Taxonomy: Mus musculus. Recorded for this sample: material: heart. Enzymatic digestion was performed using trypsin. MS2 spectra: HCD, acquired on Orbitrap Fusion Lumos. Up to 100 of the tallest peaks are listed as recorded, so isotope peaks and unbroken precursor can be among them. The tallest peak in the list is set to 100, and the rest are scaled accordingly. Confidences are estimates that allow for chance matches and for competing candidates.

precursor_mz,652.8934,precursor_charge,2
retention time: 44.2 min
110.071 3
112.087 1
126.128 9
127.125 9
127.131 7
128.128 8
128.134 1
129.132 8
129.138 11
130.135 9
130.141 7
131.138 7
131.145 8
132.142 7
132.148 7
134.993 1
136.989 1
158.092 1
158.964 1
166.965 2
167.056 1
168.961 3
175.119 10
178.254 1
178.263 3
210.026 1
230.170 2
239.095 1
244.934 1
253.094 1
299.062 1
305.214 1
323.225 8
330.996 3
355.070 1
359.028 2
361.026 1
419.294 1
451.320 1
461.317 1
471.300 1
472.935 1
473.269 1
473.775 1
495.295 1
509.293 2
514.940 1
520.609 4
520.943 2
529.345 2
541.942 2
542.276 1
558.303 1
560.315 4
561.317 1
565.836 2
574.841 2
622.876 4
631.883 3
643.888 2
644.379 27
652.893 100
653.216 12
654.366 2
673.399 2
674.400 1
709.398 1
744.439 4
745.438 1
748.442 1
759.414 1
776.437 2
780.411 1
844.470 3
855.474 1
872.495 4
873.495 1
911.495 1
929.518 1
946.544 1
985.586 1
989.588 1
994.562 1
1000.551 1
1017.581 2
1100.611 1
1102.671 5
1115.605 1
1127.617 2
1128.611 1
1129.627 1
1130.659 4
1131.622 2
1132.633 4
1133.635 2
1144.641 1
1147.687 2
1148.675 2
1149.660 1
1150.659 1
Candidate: (tmtpro)-RWEVAALR (95%)
PTMs: a TMTpro tag on the N-terminus | Mass error: +2.8 ppm | Matched intensity: 69% | Bond coverage: 5 of 7 | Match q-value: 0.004 | Taxon: Mus musculus
What each peak is: 112.087 is immonium R-NH3 | 126.128 is tag reporter | 127.125 is tag reporter | 127.131 is tag reporter | 128.128 is tag reporter | 128.134 is tag reporter | 129.132 is tag reporter | 129.138 is tag reporter | 130.135 is tag reporter | 130.141 is tag reporter | 131.138 is tag reporter | 131.145 is tag reporter | 132.142 is tag reporter | 132.148 is tag reporter | 158.092 is y1-NH3+ | 175.119 is y1+ | 305.214 is tag ion | 461.317 is b1+ | 473.775 is b5++ | 509.293 is b6++ | 529.345 is y5+ | 565.836 is b7++ | 643.888 is precursor-H2O++ | 644.379 is precursor-NH3++ | 652.893 is precursor++ | 748.442 is a3+ | 759.414 is b3-NH3+ | 776.437 is b3+ | 844.470 is y7+ | 929.518 is b5-NH3+ | 946.544 is b5+ | 989.588 is a6+ | 1000.551 is b6-NH3+ | 1017.581 is b6+ | 1102.671 is a7+ | 1130.659 is b7+